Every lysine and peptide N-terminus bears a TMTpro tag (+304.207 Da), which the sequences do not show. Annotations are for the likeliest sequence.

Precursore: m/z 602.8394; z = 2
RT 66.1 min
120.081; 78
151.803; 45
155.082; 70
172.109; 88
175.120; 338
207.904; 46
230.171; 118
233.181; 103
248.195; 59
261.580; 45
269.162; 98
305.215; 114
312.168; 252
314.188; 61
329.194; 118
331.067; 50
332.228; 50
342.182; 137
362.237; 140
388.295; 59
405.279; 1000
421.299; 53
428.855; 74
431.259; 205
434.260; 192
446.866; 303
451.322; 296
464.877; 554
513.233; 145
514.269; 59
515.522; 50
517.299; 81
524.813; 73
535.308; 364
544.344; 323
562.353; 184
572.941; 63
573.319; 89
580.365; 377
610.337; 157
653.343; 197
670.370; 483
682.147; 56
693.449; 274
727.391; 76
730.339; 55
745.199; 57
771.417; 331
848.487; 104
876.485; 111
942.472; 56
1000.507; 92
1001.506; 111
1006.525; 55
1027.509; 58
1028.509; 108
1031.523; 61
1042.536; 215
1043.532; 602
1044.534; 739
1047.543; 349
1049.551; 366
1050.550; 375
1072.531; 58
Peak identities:
mz,ion
120.081,immonium F
175.120,y1
305.215,tag ion
312.168,y3-NH3
329.194,y3
342.182,int(PPF)
434.260,b1
517.299,b2-H2O
535.308,b2
573.319,y5
653.343,y6-NH3
670.370,y6
771.417,y7
848.487,a5
876.485,b5
Peptide candidates:
- ETPPFPGR (95%)
Chemical formula: C49[13C]7H86N12[15N]2O15
Calculated mass: 1203.6573 Da
Precursor mass error: +5.8 ppm
Source protein: Leucine-rich repeat-containing protein 49 (Lrrc49, Q91YK0)
Position in protein: 43-50
Order not shown by the fragments: P4-F5, P6-G7

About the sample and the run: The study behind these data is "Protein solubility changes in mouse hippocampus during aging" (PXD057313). Sampled organism(s): Mus musculus. The proteins had been digested by trypsin. Measured on Orbitrap Exploris 480 (HCD).